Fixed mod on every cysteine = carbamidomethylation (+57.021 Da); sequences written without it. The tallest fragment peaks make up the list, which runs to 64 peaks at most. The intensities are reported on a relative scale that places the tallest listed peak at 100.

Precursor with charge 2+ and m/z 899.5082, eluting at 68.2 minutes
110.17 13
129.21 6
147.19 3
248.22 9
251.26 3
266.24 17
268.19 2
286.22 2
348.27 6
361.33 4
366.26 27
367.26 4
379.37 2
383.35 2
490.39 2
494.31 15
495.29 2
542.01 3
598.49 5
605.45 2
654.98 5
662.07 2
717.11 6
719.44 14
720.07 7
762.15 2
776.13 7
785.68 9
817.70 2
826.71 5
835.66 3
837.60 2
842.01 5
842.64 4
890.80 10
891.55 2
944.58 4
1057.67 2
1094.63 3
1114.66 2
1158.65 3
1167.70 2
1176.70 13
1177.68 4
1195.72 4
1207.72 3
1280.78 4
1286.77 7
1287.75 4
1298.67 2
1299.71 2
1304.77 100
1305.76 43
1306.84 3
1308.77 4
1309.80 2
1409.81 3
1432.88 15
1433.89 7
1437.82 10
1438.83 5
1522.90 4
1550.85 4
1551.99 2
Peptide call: DLHKPIQEVIIELTK with a sodium ion in place of a proton (+21.982 Da) (unlocalised)
Estimated confidence: highly likely, 90%
Observed mass: 1797.002 Da
Labelled peaks:
110.17 13 imm H
129.21 6 y1-H2O+
147.19 3 y1+
248.22 9 y2+
251.26 3 n/a
266.24 17 n/a
268.19 2 n/a
286.22 2 n/a
348.27 6 b3-H2O+
361.33 4 y3+
366.26 27 b3+
367.26 4 b3+ isotope
379.37 2 n/a
383.35 2 n/a
490.39 2 y4+
494.31 15 b4+
495.29 2 b4+ isotope
542.01 3 n/a
598.49 5 n/a
605.45 2 n/a
654.98 5 n/a
662.07 2 n/a
717.11 6 y12++
719.44 14 b12++
720.07 7 n/a
762.15 2 n/a
776.13 7 n/a
785.68 9 y13++
817.70 2 n/a
826.71 5 n/a
835.66 3 n/a
837.60 2 n/a
842.01 5 y14++
842.64 4 n/a
890.80 10 p-H2O++
891.55 2 n/a
944.58 4 n/a
1057.67 2 n/a
1094.63 3 y9+
1114.66 2 n/a
1158.65 3 n/a
1167.70 2 a10+
1176.70 13 n/a
1177.68 4 n/a
1195.72 4 b10+
1207.72 3 y10+
1280.78 4 a11+
1286.77 7 y11-H2O+
1287.75 4 n/a
1298.67 2 n/a
1299.71 2 n/a
1304.77 100 y11+
1305.76 43 y11+ isotope
1306.84 3 n/a
1308.77 4 b11+
1309.80 2 b11+ isotope
1409.81 3 a12+
1432.88 15 y12+
1433.89 7 y12+ isotope
1437.82 10 b12+
1438.83 5 b12+ isotope
1522.90 4 a13+
1550.85 4 b13+
1551.99 2 n/a

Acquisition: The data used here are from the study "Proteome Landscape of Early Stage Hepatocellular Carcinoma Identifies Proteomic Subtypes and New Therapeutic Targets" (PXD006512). Organism(s): Homo sapiens. Proteomic profiling of tumor and paired non-tumor liver tissues from patients with early-stage hepatocellular carcinoma, used to define proteomic subtypes with different clinical outcomes and candidate therapeutic targets. Each sample was pre-fractionated and analysed label-free. Digestion of the proteins employed trypsin. Instrument: Orbitrap Fusion, HCD. Low-resolution MS/MS; allow 0.5 m/z on fragment masses.